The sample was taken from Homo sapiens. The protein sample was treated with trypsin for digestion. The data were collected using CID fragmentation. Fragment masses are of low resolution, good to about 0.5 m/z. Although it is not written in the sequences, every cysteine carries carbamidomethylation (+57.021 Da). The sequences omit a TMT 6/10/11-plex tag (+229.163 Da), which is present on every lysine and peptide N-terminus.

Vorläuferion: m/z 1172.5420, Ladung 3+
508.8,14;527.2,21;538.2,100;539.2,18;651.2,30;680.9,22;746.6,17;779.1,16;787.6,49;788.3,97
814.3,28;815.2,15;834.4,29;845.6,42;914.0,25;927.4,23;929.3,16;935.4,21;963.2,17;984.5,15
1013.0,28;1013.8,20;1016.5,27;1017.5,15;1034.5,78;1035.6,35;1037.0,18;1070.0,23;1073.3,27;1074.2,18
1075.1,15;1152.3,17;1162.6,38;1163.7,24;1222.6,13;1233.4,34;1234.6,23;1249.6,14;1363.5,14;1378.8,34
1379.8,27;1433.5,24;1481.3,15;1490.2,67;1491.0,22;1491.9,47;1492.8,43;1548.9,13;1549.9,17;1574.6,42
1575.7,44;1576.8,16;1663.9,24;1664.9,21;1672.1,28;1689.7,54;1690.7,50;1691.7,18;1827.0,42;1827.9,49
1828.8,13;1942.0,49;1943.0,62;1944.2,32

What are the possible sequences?
1) ALLGSYTVQSELGDYDPDECGSDYISEFR	almost certain

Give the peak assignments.
y8^2 = 508.8, b3 = 527.2, y4 = 538.2, y4 13C = 539.2, y5 = 651.2, b12^2 = 746.6, y6 = 814.3, y6 13C = 815.2, b6 = 834.4, y14^2 = 845.6, b15^2 = 914.0, y15^2 = 927.4, y7 = 929.3, b7 = 935.4, y16^2 = 984.5, y17^2 = 1013.0, y8 = 1016.5, y8 13C = 1017.5, b8 = 1034.5, b8 13C = 1035.6, y9 = 1073.3, y9 13C = 1074.2, b9 = 1162.6, b9 13C = 1163.7, y10 = 1233.4, y10 13C = 1234.6, b10 = 1249.6, b11 = 1378.8, b11 13C = 1379.8, b24^2 = 1433.5, b25^2 = 1490.2, b12 = 1491.9, b12 13C = 1492.8, b13 = 1548.9, y13 = 1574.6, y13 13C = 1575.7, b14 = 1663.9, b14 13C = 1664.9, y14 = 1689.7, y14 13C = 1690.7, b15 = 1827.0, b15 13C = 1827.9, b16 = 1942.0, b16 13C = 1943.0

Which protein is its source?
Band 4.1-like protein 3 (EPB41L3, Q9Y2J2), residues 226 to 254.

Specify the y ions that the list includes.
y4, y5, y6, y7, y8, y9, y10, y13, y14, y15, y16 and y17.

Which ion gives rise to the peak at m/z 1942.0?
The ion b16 gives the peak at m/z 1942.0; it corresponds to the first 16 residues (ALLGSYTVQSELGDYD), charge 1+.